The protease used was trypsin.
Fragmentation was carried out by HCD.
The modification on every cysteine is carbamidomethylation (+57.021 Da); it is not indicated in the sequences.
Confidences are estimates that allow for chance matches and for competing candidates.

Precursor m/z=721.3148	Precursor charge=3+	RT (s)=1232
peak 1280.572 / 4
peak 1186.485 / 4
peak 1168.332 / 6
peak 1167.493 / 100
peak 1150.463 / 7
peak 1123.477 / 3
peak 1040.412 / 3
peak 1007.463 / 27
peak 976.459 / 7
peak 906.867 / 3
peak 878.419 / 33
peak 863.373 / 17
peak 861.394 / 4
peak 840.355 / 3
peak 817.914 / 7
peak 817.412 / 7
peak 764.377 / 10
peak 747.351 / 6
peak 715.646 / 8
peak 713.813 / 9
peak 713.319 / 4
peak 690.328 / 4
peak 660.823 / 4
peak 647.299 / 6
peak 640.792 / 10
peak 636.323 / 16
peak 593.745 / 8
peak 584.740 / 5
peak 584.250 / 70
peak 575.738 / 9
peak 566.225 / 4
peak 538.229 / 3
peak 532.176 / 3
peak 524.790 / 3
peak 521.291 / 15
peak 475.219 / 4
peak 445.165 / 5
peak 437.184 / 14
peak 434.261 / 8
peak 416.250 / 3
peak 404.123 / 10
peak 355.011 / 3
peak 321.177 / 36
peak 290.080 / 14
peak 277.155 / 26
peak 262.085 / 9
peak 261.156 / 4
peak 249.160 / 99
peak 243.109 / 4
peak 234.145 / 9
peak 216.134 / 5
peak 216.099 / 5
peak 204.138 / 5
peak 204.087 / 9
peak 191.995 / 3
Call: ETQTHENMSQLSEEEQNK, 0.90
Chemical formula: C85H136N26O38S
Calculated mass: 2160.9230 Da
Error: -0.2 ppm
Matched intensity: 9%
Backbone bonds with an ion: 5 of 17
Fragment matches: 261.156 = y2, 584.740 = b10-H2O 2+, 593.745 = b10 2+, 647.299 = y5, 715.646 = precursor-NH3 3+, 840.355 = b7, 863.373 = y7, 976.459 = y8, 1040.412 = b9-H2O, 1186.485 = b10